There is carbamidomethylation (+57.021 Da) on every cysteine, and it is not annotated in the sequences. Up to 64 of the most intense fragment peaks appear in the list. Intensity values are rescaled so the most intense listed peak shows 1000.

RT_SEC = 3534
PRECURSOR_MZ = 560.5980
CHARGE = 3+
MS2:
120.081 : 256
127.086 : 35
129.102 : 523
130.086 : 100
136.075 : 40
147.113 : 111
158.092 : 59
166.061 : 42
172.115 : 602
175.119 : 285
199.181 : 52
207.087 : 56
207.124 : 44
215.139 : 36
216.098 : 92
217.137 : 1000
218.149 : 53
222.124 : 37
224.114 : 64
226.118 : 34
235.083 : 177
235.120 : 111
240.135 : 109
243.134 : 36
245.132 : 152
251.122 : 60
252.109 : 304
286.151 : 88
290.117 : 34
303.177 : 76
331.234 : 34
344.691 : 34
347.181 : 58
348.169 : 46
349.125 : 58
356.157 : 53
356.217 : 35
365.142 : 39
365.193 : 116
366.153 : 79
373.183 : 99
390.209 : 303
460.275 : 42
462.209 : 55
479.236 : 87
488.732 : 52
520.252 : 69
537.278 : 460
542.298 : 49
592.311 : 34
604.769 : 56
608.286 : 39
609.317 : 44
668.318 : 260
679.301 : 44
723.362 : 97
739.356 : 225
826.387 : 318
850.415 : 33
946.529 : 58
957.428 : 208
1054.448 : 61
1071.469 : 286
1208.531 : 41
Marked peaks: 175.12 y1, 303.18 y2, 390.21 y3, 537.28 y4, 668.32 y5, 739.36 y6, 826.39 y7, 957.43 y8, 1071.47 y9, 1208.53 y10, 604.77 y10^2, 245.13 b2, 609.32 b5, 723.36 b6, 158.09 y1-NH3, 286.15 y2-NH3, 373.18 y3-NH3, 520.25 y4-NH3, 1054.45 y9-NH3, 217.14 a2, 216.10 int. SQ, 224.11 int. NH-CO, 252.11 int. NH, 290.12 int. MSA, 365.19 int. INH, 366.15 int. NHN, 479.24 int. INHN, 120.08 immonium F
Match: MIINHNMSAMFSQR
Posterior probability: 0.99
Error: -1.2 ppm
Explained intensity: 63%
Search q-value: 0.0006
From protein: Flagellin (TDE_1004, Q73NZ6)
Location: 1-14
Organism: Treponema denticola
Measured neutral mass: 1678.772 Da
Residues whose order the peaks leave open: M1-I2, I3-N4

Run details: The sample under study is from Treponema denticola ATCC 35405. The sample: strain: ATCC 35405. The enzyme used for digestion was trypsin. Spectra from Q Exactive.